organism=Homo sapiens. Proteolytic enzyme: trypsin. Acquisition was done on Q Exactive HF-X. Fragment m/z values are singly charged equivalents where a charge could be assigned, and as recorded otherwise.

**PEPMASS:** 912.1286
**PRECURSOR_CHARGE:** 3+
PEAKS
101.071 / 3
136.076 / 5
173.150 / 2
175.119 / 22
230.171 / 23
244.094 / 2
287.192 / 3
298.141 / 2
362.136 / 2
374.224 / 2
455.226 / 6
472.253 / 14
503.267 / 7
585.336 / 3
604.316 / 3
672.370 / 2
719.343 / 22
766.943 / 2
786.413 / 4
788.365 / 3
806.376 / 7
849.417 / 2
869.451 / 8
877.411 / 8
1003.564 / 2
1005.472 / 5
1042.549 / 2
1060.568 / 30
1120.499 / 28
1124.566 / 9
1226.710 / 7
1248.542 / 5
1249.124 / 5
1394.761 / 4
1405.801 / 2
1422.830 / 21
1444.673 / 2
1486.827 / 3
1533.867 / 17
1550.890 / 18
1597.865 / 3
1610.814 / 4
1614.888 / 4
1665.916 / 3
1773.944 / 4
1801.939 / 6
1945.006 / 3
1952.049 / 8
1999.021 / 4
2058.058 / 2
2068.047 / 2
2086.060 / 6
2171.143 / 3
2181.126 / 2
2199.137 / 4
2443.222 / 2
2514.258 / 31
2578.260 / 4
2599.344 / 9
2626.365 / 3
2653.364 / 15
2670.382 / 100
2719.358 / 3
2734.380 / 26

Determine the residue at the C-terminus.
R = arginine.

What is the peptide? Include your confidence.
(+229.16)-GSETDSAQDQPVK(+229.16)M(+15.99)NSLPAER (confidence 99%)

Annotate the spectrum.
101.071	Imm-Q
175.119	y1
230.171	whole tag
287.192	b1
298.141	internal PAE
374.224	b2
455.226	y4-NH3
472.253	y4
503.267	b3
585.336	y5
604.316	b4
672.370	y6
719.343	b5
786.413	y7
788.365	b6-H2O
806.376	b6
849.417	a7
869.451	y8-CH4SO
877.411	b7
1005.472	b8
1120.499	b9
1226.710	y9-CH4SO
1422.830	y11-CH4SO
1444.673	b12
1486.827	y11
1550.890	y12-CH4SO
1597.865	y12-NH3
1614.888	y12
1665.916	y13-CH4SO
1773.944	a13
1801.939	b13
1952.049	y16-CH4SO
1999.021	y16-NH3
2086.060	b16-CH4SO
2199.137	b17-CH4SO
2734.380	p

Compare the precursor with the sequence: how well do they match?
By calculation the m/z is 912.1288, which means an error of -0.2 ppm.

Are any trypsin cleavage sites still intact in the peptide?
1, C-terminal to K13.

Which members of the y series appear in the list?
y1, y4, y5, y6, y7, y11 and y12.

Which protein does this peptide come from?
Glycylpeptide N-tetradecanoyltransferase 1 (NMT1, P30419), residues 68 to 88.